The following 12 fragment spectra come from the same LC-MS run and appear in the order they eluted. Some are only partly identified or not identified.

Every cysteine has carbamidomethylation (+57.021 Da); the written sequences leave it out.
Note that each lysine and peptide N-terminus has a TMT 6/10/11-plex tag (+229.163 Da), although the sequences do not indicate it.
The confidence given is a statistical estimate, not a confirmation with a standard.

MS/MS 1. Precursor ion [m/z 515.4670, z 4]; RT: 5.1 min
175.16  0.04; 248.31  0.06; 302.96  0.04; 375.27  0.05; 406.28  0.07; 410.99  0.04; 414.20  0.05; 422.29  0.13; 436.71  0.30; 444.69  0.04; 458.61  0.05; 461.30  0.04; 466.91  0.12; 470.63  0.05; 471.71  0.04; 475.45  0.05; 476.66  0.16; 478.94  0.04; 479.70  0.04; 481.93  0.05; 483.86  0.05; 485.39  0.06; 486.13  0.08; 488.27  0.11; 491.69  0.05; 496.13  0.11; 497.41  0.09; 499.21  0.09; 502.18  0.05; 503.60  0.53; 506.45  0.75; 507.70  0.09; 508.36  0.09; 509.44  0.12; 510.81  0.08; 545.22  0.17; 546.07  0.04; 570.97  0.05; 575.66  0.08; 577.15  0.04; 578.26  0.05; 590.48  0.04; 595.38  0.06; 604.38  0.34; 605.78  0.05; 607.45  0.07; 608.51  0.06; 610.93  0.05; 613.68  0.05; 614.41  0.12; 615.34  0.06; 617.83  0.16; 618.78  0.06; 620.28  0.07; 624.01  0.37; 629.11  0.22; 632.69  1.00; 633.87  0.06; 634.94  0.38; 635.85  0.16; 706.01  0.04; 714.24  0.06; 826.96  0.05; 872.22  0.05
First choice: no peptide assigned

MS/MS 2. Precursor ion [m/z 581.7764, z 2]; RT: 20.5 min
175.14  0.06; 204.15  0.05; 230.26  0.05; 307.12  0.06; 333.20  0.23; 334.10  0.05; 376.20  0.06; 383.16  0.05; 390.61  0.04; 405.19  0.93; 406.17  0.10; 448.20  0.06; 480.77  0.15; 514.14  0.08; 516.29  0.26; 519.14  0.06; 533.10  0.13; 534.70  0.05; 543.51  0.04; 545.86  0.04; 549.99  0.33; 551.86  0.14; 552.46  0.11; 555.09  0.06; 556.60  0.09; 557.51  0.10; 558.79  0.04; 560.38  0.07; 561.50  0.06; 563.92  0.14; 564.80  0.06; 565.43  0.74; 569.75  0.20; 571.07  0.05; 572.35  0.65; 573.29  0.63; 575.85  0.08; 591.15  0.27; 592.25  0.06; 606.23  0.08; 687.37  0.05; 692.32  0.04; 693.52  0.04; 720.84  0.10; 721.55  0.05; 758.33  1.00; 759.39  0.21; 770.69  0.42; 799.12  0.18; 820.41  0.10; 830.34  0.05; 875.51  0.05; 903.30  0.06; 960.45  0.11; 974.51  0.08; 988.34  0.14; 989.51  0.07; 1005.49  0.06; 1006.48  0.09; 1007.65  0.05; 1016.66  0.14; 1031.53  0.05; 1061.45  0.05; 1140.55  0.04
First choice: no peptide assigned

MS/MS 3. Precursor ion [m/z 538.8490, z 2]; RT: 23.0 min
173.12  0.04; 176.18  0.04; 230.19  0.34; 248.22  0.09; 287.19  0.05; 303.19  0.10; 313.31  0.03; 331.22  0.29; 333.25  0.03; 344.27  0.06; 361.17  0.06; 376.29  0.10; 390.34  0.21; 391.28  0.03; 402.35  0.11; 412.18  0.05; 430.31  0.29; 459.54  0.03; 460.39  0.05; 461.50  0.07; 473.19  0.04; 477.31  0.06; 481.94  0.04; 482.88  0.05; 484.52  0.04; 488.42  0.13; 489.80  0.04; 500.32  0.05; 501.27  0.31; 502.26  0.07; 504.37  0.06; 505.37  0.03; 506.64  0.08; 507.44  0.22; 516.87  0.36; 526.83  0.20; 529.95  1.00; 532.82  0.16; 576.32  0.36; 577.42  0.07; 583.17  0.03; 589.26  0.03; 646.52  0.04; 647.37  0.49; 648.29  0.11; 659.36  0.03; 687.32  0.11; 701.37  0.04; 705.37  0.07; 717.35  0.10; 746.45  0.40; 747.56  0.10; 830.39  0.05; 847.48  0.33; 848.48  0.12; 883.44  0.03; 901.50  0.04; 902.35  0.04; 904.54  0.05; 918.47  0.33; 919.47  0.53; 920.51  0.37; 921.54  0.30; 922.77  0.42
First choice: no peptide assigned

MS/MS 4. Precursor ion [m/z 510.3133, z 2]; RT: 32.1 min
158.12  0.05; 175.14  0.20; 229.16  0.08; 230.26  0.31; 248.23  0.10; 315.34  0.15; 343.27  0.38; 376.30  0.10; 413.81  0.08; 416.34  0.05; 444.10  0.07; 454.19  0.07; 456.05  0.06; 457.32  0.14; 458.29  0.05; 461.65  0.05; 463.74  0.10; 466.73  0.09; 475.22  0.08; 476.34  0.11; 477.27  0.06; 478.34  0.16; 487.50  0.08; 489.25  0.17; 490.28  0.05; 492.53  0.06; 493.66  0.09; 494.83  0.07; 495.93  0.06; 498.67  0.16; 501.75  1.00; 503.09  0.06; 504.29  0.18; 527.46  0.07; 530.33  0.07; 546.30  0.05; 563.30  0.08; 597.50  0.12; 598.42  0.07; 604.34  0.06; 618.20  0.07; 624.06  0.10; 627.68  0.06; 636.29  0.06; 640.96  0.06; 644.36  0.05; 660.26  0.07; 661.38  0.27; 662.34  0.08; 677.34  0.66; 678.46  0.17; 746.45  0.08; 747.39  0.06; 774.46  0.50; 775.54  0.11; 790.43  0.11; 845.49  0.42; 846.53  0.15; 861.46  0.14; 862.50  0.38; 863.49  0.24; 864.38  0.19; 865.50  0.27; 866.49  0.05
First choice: LNFGLAR
Posterior probability: 0.85
Close rivals: something else (confidence 0.15)
Chemical formula: C44[13C]4H79N12[15N]O11
Monoisotopic mass: 1018.6127 Da
Mass error: -0.6 ppm
Matched peaks:
* 501.75 = parent-H2O(2+)
* 677.34 = y6
* 774.46 = b5
* 845.49 = b6
* 343.27 = b1
* 661.38 = b4
* 175.14 = y1
* 678.46 = y6 13C
* 315.34 = a1
* 846.53 = b6 13C
* 457.32 = b2
* 775.54 = b5 13C
* 563.30 = y5
* 746.45 = a5
* 229.16 = y2-NH3
* 662.34 = b4 13C
* 660.26 = y6-NH3
* 604.34 = b3
* 458.29 = b2 13C
* 546.30 = y5-NH3
* 158.12 = y1-NH3
* 644.36 = b4-NH3
* 416.34 = y4

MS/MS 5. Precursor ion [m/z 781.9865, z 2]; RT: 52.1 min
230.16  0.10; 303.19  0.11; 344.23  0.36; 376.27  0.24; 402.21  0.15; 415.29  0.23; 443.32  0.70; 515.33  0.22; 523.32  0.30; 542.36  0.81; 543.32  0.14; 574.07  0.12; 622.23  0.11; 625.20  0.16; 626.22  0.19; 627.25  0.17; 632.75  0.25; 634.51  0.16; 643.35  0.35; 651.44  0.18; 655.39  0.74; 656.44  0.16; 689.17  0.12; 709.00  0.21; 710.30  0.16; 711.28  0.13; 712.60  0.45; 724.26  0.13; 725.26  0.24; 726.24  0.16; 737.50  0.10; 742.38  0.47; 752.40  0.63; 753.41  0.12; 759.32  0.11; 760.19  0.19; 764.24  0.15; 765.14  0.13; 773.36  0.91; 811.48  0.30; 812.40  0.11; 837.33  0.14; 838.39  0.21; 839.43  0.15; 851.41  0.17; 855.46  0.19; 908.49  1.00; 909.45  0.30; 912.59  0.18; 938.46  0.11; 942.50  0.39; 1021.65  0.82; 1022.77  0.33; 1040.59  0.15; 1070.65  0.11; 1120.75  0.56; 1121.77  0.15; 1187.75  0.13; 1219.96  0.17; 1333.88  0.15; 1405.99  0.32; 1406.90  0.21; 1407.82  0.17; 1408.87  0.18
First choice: NVVLGVTQFK
Posterior probability: 0.99
Close rivals: nothing close
Chemical formula: C67[13C]8H125N15[15N]2O18
Monoisotopic mass: 1561.9598 Da
Mass error: -0.8 ppm
Matched peaks:
* 908.49 = y6
* 773.36 = parent-H2O(2+)
* 1021.65 = y7
* 542.36 = b3
* 655.39 = b4
* 443.32 = b2
* 752.40 = y4
* 1120.75 = y8
* 712.60 = b5
* 344.23 = b1
* 1022.77 = y7 13C
* 909.45 = y6 13C
* 523.32 = y2
* 811.48 = b6
* 376.27 = y1
* 415.29 = a2
* 912.59 = b7
* 651.44 = y3
* 851.41 = y5
* 656.44 = b4 13C
* 1121.77 = y8 13C
* 1040.59 = b8
* 543.32 = b3 13C
* 1187.75 = b9
* 753.41 = y4 13C
* 812.40 = b6 13C

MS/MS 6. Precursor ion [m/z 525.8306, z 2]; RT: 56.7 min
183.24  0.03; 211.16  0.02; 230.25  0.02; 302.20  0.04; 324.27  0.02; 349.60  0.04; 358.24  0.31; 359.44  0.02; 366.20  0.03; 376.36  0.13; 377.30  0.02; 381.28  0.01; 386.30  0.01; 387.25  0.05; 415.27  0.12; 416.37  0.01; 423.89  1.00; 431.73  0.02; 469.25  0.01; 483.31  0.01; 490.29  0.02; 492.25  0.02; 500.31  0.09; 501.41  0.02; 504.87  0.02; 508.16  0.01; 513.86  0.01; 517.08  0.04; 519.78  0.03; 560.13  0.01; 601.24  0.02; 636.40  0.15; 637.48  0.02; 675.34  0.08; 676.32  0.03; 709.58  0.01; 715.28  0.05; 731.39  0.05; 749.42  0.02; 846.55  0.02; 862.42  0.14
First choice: unknown

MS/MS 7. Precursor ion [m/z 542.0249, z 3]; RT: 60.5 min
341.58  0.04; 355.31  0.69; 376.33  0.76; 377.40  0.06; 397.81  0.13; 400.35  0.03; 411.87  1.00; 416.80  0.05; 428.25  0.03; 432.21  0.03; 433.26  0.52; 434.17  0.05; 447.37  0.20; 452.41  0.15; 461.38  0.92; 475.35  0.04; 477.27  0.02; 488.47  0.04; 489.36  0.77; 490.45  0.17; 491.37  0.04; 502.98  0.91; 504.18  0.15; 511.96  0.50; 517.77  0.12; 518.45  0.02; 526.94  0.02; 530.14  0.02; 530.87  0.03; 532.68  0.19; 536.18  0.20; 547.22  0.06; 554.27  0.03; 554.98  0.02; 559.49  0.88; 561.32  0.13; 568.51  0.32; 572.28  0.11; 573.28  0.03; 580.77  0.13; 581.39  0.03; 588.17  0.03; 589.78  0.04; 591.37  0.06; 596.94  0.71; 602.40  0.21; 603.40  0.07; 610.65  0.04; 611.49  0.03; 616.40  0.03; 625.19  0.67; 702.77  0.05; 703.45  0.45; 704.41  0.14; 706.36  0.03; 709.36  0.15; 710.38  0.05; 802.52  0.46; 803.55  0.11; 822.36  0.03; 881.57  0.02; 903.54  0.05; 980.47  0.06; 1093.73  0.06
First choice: TLQHIVTLLK
Posterior probability: 0.90
Close rivals: nothing close
Chemical formula: C70[13C]8H136N16[15N]2O18
Monoisotopic mass: 1623.0489 Da
Mass error: +2.4 ppm
Matched peaks:
* 411.87 = b5(2+)
* 461.38 = b6(2+)
* 502.98 = b7-H2O(2+)
* 559.49 = b8-H2O(2+)
* 489.36 = y2
* 376.33 = y1
* 355.31 = b4(2+)
* 625.19 = b9(2+)
* 511.96 = b7(2+)
* 802.52 = y5
* 703.45 = y4
* 568.51 = b8(2+)
* 602.40 = y3
* 536.18 = parent-H2O(3+)
* 490.45 = y2 13C
* 709.36 = b4
* 452.41 = b6-H2O(2+)
* 704.41 = y4 13C
* 517.77 = y7-H2O(2+)
* 572.28 = b3
* 803.55 = y5 13C
* 603.40 = y3 13C
* 377.40 = y1 13C
* 710.38 = b4 13C
* 903.54 = b6-H2O
* 554.27 = b3-H2O
* 573.28 = b3 13C
* 526.94 = y7(2+)

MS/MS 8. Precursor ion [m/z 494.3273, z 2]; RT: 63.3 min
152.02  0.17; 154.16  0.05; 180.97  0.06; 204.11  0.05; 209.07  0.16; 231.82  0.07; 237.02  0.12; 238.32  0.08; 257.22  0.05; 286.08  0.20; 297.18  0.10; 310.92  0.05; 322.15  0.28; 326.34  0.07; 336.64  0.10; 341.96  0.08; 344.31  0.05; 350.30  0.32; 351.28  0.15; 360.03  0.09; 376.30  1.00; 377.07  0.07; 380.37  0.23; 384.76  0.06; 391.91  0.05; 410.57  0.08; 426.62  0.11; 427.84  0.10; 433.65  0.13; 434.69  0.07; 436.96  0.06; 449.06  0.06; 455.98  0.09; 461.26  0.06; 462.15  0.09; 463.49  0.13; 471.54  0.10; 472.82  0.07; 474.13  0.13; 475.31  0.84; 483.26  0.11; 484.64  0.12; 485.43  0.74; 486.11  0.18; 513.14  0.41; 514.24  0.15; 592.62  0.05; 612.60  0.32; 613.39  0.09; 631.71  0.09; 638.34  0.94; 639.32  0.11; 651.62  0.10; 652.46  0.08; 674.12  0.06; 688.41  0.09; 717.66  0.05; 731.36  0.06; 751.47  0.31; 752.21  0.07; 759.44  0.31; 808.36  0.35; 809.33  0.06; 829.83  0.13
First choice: none found

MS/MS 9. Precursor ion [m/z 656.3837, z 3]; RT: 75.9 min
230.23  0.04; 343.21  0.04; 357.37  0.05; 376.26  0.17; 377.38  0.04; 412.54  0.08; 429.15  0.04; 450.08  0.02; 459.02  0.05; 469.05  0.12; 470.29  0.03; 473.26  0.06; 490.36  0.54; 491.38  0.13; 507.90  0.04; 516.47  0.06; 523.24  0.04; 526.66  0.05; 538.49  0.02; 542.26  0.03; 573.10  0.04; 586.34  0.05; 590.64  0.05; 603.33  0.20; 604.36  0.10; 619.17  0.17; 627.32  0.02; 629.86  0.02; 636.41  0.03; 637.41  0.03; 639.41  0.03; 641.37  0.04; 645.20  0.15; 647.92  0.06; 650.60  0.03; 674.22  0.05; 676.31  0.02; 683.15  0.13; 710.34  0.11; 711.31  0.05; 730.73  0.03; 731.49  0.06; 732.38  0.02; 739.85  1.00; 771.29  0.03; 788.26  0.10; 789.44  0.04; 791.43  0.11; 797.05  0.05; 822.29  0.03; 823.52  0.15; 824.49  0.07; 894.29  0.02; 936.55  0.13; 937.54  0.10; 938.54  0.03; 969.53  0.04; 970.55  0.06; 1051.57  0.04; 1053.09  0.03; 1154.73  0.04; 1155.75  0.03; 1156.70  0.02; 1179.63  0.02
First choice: no confident match

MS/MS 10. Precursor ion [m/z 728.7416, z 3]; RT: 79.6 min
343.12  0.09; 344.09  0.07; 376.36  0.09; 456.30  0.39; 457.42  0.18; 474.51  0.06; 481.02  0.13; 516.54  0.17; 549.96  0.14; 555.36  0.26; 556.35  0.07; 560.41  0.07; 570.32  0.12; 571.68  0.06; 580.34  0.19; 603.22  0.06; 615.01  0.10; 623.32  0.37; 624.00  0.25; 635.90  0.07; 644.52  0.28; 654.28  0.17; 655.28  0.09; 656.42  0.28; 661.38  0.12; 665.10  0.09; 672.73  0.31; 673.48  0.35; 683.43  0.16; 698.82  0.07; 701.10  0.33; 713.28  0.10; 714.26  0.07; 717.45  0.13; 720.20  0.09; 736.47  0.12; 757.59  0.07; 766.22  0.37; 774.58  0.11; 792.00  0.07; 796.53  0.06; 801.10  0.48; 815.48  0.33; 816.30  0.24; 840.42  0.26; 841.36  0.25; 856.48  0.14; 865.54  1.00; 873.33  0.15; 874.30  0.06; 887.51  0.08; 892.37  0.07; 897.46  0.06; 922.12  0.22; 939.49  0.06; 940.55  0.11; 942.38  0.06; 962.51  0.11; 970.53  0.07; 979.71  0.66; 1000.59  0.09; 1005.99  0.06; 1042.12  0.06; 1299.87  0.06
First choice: SSQLNNPQFVWVVPALR
Posterior probability: 0.90
Close rivals: nothing close
Chemical formula: C98[13C]4H159N26[15N]O26
Monoisotopic mass: 2183.2054 Da
Mass error: -1.1 ppm
Matched peaks:
* 456.30 = y4
* 766.22 = b11(2+)
* 623.32 = b9(2+)
* 815.48 = b12(2+)
* 672.73 = b10(2+)
* 656.42 = y11(2+)
* 840.42 = y7
* 555.36 = y5
* 654.28 = y6
* 873.33 = b6
* 549.96 = b8(2+)
* 713.28 = y12(2+)
* 655.28 = y6 13C
* 556.35 = y5 13C
* 970.53 = b7
* 939.49 = y8
* 874.30 = b6 13C
* 942.38 = a7

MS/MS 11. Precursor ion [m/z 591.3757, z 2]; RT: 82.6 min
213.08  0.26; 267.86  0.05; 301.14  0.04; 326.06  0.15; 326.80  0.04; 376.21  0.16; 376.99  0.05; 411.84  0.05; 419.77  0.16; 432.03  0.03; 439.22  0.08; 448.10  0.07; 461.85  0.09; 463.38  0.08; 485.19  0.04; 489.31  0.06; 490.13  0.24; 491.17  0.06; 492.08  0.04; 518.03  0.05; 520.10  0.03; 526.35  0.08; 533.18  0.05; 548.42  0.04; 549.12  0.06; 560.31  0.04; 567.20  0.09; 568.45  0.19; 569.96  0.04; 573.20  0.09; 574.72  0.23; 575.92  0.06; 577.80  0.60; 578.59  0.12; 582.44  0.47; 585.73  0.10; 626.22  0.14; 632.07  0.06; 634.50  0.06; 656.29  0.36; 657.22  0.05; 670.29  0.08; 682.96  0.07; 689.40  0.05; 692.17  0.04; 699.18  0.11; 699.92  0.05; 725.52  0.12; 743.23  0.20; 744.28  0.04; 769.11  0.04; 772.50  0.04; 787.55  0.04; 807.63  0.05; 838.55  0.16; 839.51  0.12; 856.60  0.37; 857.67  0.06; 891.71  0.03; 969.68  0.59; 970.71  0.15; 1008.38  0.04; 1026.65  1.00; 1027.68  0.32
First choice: not identified

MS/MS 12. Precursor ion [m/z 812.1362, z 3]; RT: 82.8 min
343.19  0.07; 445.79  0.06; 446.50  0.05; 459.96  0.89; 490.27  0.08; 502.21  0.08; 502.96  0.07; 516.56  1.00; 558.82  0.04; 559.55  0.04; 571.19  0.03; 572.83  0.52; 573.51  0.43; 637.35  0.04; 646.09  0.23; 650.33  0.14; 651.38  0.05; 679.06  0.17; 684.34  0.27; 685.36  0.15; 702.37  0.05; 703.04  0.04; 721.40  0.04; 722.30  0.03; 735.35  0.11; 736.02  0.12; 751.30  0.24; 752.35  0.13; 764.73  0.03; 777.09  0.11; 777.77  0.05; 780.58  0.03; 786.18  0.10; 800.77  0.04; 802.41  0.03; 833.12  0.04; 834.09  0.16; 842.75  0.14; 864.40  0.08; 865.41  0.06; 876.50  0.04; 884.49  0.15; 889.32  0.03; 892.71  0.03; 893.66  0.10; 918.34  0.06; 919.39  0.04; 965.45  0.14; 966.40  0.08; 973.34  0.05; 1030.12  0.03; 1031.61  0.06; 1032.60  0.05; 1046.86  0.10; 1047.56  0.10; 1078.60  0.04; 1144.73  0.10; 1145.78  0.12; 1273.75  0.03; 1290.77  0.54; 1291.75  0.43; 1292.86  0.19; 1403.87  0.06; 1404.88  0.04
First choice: IPMLPHLLPDITLTCNK
Posterior probability: 0.99
Close rivals: nothing close
Chemical formula: C105[13C]8H190N24[15N]2O28S2
Monoisotopic mass: 2433.3893 Da
Mass error: -1.1 ppm
Matched peaks:
* 516.56 = b7(2+)
* 459.96 = b6(2+)
* 1290.77 = y9
* 572.83 = b8(2+)
* 1291.75 = y9 13C
* 684.34 = b4
* 751.30 = y4
* 646.09 = y9(2+)
* 679.06 = b10(2+)
* 685.36 = b4 13C
* 884.49 = b14-H2O(2+) or b14-NH3(2+)
* 965.45 = y6
* 842.75 = b13(2+)
* 650.33 = y3
* 752.35 = y4 13C
* 735.35 = b11(2+)
* 777.09 = b12-H2O(2+)
* 1046.86 = y16(2+)
* 786.18 = b12(2+)
* 1144.73 = b8
* 966.40 = y6 13C
* 490.27 = y2
* 864.40 = y5
* 343.19 = b1
* 1031.61 = b7
* 918.34 = b6
* 651.38 = y3 13C
* 1032.60 = b7 13C
* 702.37 = y10(2+)
* 1078.60 = y7
* 919.39 = b6 13C
* 1030.12 = b16(2+)
* 571.19 = b3

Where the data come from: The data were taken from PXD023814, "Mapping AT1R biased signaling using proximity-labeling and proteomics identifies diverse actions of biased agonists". The sample was obtained from Homo sapiens. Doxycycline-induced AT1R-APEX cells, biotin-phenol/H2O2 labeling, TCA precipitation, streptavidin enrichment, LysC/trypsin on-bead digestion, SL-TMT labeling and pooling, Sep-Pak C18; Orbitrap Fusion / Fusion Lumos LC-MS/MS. Protease used: trypsin. Precursors were fragmented using CID. Fragment tolerance: 0.5 m/z.